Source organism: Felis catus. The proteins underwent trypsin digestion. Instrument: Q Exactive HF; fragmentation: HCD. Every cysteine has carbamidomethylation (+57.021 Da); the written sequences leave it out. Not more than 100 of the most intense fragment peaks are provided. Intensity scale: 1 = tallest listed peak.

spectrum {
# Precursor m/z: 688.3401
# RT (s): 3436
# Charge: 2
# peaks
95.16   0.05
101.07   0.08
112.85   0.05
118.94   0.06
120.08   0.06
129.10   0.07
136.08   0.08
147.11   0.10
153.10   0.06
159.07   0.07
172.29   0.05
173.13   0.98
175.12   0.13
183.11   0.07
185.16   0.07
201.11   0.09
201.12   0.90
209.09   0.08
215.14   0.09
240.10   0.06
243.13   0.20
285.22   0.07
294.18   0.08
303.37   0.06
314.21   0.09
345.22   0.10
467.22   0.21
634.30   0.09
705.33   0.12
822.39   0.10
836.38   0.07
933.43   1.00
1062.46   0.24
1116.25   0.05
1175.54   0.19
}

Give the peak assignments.
175.12 y1, 345.22 y3, 634.30 y5, 705.33 y6, 836.38 y7, 933.43 y8, 467.22 y8(2+), 1062.46 y9, 1175.54 y10, 201.12 b2, 314.21 b3, 183.11 b2-H2O, 173.13 a2, 215.14 int(IE-CO), 243.13 int(IE)

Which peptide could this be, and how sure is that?
TVIEPMACEGLR 0.99